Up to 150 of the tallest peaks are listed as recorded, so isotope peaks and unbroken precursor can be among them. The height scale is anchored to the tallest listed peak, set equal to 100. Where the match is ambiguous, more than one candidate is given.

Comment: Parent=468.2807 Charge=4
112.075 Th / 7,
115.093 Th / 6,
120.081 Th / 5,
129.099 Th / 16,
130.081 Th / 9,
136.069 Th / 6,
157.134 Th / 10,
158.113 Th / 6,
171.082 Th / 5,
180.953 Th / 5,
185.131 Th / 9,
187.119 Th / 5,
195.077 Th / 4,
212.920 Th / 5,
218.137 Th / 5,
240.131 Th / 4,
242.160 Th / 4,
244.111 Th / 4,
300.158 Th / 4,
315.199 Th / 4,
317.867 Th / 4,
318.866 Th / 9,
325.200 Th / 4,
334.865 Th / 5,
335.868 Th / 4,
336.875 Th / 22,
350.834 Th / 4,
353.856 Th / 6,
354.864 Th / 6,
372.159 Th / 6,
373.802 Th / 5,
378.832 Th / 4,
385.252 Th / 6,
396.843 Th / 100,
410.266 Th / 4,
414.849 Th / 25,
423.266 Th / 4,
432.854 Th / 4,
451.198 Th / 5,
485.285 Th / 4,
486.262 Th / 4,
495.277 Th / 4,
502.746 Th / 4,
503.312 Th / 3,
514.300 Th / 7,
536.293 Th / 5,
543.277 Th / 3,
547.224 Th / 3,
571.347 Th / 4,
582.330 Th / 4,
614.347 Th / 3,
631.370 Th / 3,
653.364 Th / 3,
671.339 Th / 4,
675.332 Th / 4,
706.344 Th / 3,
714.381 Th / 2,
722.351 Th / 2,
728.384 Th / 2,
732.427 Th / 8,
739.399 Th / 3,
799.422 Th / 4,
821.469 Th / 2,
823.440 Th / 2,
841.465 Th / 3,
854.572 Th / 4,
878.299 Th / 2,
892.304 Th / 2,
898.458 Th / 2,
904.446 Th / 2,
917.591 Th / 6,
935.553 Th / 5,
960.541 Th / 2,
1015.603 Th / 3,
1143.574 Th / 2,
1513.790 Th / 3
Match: LAAGATLKELGLTQDKIK
Reliability: 0.90
Elemental formula: C83H148N22O26 | Calculated mass: 1869.0935 Da | Precursor mass error: +0.1 ppm | Explained intensity: 10% | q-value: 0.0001 | Protein: Pyruvate carboxylase (Cgl0689, H7C7K2) | Position in protein: 325-342 | Protein's organism: Corynebacterium glutamicum | Neutral mass: 1869.094 Da
Peak identities:
a2 157.134
b2 185.131
y7^2 423.266
y4 503.312
y5-17 614.347
y5 631.370
y6 732.427
p^2 935.553
y9 1015.603

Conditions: Source organism: Corynebacterium glutamicum ATCC 13032. Sample conditions: strain: ATCC 13032; genotype: wild type; material: cells; medium: glucose minimal medium; time: late exponential phase; treatment: regular iron; dose: 36 µM iron. Digestion enzyme: trypsin. Data were collected on TripleTOF 6600.